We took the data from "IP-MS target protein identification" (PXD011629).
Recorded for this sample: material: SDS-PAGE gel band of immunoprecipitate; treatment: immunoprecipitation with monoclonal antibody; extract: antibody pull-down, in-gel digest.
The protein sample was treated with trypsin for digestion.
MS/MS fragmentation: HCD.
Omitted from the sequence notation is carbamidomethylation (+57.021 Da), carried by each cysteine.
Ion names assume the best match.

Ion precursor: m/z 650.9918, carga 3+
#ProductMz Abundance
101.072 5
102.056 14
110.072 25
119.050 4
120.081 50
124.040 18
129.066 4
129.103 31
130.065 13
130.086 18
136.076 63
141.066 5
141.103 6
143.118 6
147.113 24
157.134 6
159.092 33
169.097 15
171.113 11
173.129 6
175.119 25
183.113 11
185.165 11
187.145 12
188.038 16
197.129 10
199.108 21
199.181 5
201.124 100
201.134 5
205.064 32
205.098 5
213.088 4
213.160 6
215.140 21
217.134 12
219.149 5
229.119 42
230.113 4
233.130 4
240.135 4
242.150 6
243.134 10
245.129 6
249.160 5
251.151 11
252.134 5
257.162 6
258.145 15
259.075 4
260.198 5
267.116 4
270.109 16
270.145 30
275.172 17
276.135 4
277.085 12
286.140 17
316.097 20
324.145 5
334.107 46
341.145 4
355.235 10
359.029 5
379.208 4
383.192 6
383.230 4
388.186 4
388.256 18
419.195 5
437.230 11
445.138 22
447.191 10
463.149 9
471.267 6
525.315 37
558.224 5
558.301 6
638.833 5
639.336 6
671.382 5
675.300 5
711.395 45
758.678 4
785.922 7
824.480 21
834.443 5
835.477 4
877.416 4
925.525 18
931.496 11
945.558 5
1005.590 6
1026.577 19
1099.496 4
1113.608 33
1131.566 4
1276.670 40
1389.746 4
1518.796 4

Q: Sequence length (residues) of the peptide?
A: Length: 16 residues.

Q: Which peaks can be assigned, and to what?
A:
* 147.113 = y1 +K
* 275.172 = y2 +Q
* 388.256 = y3 +L
* 525.315 = y4 +H
* 711.395 = y5 +W
* 824.480 = y6 +L
* 925.525 = y7 +T
* 1026.577 = y8 +T
* 1113.608 = y9 +S
* 1276.670 = y10 +Y
* 638.833 = y10(2+)
* 1389.746 = y11 +I
* 1518.796 = y12 +E
* 229.119 = b2 +VE
* 286.140 = b3 +G
* 675.300 = b6 +M[+15.9949]EI
* 129.103 = y1-18
* 130.086 = y1-17
* 257.162 = y2-18
* 201.124 = a2
* 258.145 = a3
* 187.145 = int TL-28
* 197.129 = int TL-18
* 205.064 = int GM[+15.9949]
* 215.140 = int TL
* 242.150 = int LQ
* 243.134 = int EI
* 251.151 = int HL
* 259.075 = int M[+15.9949]E-18
* 277.085 = int M[+15.9949]E
* 316.097 = int EGM[+15.9949]-18
* 324.145 = int WH
* 334.107 = int EGM[+15.9949]
* 379.208 = int HLQ
* 437.230 = int LWH
* 447.191 = int GM[+15.9949]EI
* 463.149 = int EGM[+15.9949]E
* 101.072 = imm Q
* 102.056 = imm E
* 110.072 = imm H
* 136.076 = imm Y
* 159.092 = imm W
* 639.336 = y10(2+) isotope

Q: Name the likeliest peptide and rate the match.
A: VEGM[+15.9949]EIYSTTLWHLQK, 99%

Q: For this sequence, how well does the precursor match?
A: Calculated m/z 650.9925 implies an error of -1.1 ppm.

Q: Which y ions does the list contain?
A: y1, y2, y3, y4, y5, y6, y7, y8, y9, y10, y11 and y12.